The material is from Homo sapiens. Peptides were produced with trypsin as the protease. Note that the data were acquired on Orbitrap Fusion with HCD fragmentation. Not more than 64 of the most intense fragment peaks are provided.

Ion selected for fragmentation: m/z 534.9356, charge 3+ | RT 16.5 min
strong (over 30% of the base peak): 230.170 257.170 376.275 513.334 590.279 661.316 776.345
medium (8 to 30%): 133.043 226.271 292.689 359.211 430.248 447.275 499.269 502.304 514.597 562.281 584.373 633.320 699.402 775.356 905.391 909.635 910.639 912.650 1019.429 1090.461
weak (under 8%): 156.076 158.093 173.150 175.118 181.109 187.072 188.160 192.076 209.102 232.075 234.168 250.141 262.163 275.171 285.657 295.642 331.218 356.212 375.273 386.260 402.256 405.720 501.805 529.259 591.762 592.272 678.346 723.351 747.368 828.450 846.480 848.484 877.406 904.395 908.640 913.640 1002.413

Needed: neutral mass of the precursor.
With 1.00728 as the proton mass, (m/z − 1.00728) × 3 = 1601.785 Da.

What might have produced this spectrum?
[TMT6plex]-EAC[Carbamidomethyl]ANEN[Deamidated]AHK[TMT6plex], probability 0.98

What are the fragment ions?
y1 376.28; intact tag 230.17; y2++ 257.17; y2 513.33; b3 590.28; b4 661.32; b7 1019.43; b2 430.25; y3 584.37; b5 775.36; b1 359.21; y3++ 292.69; imm(C(cam)) 133.04; a3 562.28; y4 699.40; b8 1090.46; a4 633.32; AH internal 209.10; b6 904.40; prec-NH3+++ 529.26; AH-CO internal 181.11; a5 747.37; b7-NH3 1002.41; a1 331.22; y5-H2O++ 405.72; a2 402.26; N[Deamidated]A internal 187.07; AC[Carbamidomethyl] internal 232.08

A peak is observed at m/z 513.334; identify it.
m/z 513.334 is due to y2, that is, the last 2 residues (HK), charge 1+.

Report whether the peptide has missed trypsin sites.
Count: 0.

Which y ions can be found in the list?
y1, y2, y3 and y4.

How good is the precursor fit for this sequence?
The computed m/z is 534.9364; the error is therefore -1.5 ppm.